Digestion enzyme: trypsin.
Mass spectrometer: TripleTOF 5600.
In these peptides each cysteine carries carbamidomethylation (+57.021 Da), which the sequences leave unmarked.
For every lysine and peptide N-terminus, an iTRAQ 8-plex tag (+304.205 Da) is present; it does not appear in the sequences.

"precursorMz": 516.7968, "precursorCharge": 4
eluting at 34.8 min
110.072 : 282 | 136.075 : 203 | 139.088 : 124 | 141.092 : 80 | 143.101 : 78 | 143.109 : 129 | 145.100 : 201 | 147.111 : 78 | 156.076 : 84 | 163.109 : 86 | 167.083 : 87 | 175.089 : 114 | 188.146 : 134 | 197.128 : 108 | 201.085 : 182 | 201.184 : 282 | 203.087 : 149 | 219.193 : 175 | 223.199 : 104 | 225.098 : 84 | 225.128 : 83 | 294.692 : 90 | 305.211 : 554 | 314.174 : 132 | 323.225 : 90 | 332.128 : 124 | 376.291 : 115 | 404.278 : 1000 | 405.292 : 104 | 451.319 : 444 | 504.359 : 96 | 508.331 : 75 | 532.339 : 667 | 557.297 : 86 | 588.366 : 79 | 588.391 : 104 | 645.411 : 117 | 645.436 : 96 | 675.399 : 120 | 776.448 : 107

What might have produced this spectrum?
VQLQMAELATSHK
Est. probability: 99%
Lower-ranked matches: n/a

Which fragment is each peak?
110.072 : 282 immonium H | 136.075 : 203 ? | 139.088 : 124 ? | 141.092 : 80 ? | 143.101 : 78 ? | 143.109 : 129 ? | 145.100 : 201 ? | 147.111 : 78 ? | 156.076 : 84 ? | 163.109 : 86 ? | 167.083 : 87 ? | 175.089 : 114 ? | 188.146 : 134 ? | 197.128 : 108 ? | 201.085 : 182 int AE | 201.184 : 282 ? | 203.087 : 149 ? | 219.193 : 175 ? | 223.199 : 104 ? | 225.098 : 84 int SH | 225.128 : 83 ? | 294.692 : 90 y2 2+ | 305.211 : 554 tag ion | 314.174 : 132 ? | 323.225 : 90 ? | 332.128 : 124 int MAE | 376.291 : 115 a1 | 404.278 : 1000 b1 | 405.292 : 104 ? | 451.319 : 444 y1 | 504.359 : 96 ? | 508.331 : 75 ? | 532.339 : 667 b2 | 557.297 : 86 ? | 588.366 : 79 y2 | 588.391 : 104 ? | 645.411 : 117 ? | 645.436 : 96 b3 | 675.399 : 120 y3 | 776.448 : 107 y4